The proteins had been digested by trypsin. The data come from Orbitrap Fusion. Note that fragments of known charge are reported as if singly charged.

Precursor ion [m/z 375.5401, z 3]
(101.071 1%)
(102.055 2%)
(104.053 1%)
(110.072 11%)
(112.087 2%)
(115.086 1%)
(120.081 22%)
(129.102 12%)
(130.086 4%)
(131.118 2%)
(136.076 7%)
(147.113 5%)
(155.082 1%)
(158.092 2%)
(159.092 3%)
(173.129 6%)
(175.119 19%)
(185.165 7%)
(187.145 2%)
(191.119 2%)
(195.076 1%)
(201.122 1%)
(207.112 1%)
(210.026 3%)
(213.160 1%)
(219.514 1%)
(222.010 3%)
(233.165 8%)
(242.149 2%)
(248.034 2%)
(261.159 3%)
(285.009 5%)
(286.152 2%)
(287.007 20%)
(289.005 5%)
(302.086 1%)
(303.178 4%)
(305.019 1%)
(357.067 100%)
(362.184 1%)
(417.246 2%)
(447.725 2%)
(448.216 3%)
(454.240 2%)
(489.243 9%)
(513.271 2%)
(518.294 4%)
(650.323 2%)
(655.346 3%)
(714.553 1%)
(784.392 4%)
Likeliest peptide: VLQEHTLER - confident
Mods: none
Formula: C48H81N15O16
Monoisotopic mass: 1123.5986 Da
Precursor error: -0.1 ppm
Matched intensity: 22%
Cleavages seen: 7 of 8
Measured neutral mass: 1123.598 Da
Residues whose order the peaks leave open: L7-E8
Peaks accounted for:
101.07	imm(Q)
102.06	imm(E)
110.07	imm(H)
112.09	imm(R-NH3)
158.09	y1-NH3
175.12	y1
185.17	a2
213.16	b2
286.15	y2-H2O
417.25	y3
447.73	y7-H2O(2+)
448.22	y7-NH3(2+)
513.27	y8(2+)
518.29	y4
655.35	y5
784.39	y6